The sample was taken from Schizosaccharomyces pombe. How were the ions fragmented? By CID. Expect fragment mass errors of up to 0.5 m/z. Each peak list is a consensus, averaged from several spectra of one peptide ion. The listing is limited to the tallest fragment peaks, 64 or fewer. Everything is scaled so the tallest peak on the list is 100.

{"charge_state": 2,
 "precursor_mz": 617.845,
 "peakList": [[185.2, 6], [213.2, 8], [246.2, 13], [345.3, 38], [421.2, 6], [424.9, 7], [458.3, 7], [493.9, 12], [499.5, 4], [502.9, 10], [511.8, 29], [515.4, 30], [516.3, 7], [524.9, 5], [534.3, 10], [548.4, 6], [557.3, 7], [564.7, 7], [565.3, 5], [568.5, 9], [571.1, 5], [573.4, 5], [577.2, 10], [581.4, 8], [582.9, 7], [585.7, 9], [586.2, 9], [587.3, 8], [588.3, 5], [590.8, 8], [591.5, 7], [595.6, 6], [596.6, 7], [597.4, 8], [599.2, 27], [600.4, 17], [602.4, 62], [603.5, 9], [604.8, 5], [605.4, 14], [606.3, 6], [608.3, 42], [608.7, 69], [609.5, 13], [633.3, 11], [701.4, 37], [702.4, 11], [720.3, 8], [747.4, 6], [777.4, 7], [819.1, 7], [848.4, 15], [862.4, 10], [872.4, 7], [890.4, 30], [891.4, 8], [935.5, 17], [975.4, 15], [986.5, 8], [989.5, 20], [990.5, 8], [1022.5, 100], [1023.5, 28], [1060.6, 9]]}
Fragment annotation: 246.2 -> y2 +AR, 345.3 -> y3 +V, 458.3 -> y4 +I, 515.4 -> y5 +G, 602.4 -> y6 +S, 701.4 -> y7 +V, 848.4 -> y8 +M[+15.9949], 424.9 -> y8²⁺, 935.5 -> y9 +S, 1022.5 -> y10 +S, 511.8 -> y10²⁺, 568.5 -> y11²⁺ +I, 213.2 -> b2 +VI, 534.3 -> b5 +SSM[+15.9949], 633.3 -> b6 +V, 720.3 -> b7 +S, 777.4 -> b8 +G, 890.4 -> b9 +I, 989.5 -> b10 +V, 1060.6 -> b11 +A, 872.4 -> b9-H2O, 185.2 -> a2, 608.7 -> p-H2O²⁺, 603.5 -> y6+i, 891.4 -> b9+i, 990.5 -> b10+i, 1023.5 -> y10+i
Peptide call: VISSM[+15.9949]VSGIVAR [0.99]
Mods: oxidation on M5 | Calculated monoisotopic mass: 1233.6751 Da | Matched intensity: 63% | From protein: Ornithine carbamoyltransferase, mitochondrial (arg3, P31317) | Protein positions: 103-114